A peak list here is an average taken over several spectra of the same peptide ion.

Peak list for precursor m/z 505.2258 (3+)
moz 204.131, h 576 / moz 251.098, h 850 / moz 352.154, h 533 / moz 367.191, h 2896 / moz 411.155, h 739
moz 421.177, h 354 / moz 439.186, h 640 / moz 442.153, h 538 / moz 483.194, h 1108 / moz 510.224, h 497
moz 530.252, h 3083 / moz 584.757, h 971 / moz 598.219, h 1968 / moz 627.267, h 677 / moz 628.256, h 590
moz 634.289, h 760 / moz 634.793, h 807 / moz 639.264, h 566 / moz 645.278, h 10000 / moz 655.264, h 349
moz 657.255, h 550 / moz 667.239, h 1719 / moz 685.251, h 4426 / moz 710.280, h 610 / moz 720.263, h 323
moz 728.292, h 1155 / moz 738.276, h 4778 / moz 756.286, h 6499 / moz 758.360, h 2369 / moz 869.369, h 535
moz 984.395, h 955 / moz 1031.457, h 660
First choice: DMVHDSAIDYYGK
ID confidence: 99%
PTMs: none | Molecular formula: C66H96N16O23S | Explained intensity: 93%
Ion assignments: 645.28 = y5, 756.29 = b7, 738.28 = b7-H2O, 685.25 = b6, 530.25 = y4, 367.19 = y3, 758.36 = y6, 598.22 = b5, 667.24 = b6-H2O, 728.29 = a7, 483.19 = b4, 584.76 = y10²⁺, 984.40 = b9, 634.79 = y11²⁺ 13C, 634.29 = y11²⁺, 411.16 = HDSA internal, 627.27 = y5-H2O, 1031.46 = y9, 439.19 = VHDS internal, 628.26 = y5-NH3, 204.13 = y2, 657.26 = a6, 442.15 = DYY internal, 869.37 = b8, 352.15 = VHD internal

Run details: Taxon: Zea mays. Fragmented by CID.